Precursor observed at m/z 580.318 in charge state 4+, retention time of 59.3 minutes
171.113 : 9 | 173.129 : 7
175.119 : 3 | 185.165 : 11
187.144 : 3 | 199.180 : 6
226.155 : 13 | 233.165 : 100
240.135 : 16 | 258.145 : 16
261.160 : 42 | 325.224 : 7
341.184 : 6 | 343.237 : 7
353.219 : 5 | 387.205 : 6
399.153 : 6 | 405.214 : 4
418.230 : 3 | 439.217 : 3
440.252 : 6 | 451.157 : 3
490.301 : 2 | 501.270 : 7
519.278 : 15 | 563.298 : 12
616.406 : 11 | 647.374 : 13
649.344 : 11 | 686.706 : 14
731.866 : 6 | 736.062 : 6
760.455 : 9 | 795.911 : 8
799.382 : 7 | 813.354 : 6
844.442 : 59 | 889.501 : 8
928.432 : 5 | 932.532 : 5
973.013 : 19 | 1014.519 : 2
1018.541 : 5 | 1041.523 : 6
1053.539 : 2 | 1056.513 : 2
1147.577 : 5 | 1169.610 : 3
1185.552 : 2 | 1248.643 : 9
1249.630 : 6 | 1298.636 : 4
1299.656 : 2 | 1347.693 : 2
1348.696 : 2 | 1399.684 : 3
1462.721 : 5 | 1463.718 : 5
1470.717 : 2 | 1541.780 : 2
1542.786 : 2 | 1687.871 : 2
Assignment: IFIGSIPKDVTEEELKTEAAK - near certain, 99%
Intensity explained: 75%; Cleavages seen: 14 of 20; Order not shown by the fragments: I1-F2, G4-I6, E18-K21
Peaks accounted for: 418.23 y4, 519.28 y5, 647.37 y6, 760.46 y7, 889.50 y8, 1018.54 y9, 1147.58 y10, 1248.64 y11, 1347.69 y12, 1462.72 y13, 731.87 y13 2+, 795.91 y14 2+, 1687.87 y15, 844.44 y15 2+, 563.30 y15 3+, 973.01 y18 2+, 686.71 y19 3+, 261.16 b2, 501.27 y5-H2O, 1541.78 b14-NH3, 233.17 a2, 171.11 IG internal, 226.16 PK internal, 240.14 IGS-H2O internal, 258.15 IGS internal, 325.22 LKT-H2O internal, 341.18 PKD internal, 343.24 LKT internal, 405.21 FIGS internal, 440.25 PKDV internal, 1348.70 y12 isotope, 1463.72 y13 isotope, 1542.79 b14-NH3 isotope

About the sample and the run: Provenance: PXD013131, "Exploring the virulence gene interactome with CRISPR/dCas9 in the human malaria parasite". This one is from Plasmodium falciparum 3D7. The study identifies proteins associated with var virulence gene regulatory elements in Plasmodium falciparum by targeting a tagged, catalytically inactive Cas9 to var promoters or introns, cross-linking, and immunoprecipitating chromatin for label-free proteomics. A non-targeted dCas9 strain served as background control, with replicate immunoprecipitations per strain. Formaldehyde cross-linked ring-stage parasites, nuclear chromatin sonicated, anti-HA immunoprecipitation of dCas9-3HA, on-bead trypsin/LysC digestion, C18 StageTip desalting; nanoLC-MS/MS data-dependent label-free on Q Exactive HF-X. Protein cleavage by trypsin. The instrument was Q Exactive HF-X, and the fragmentation method was HCD.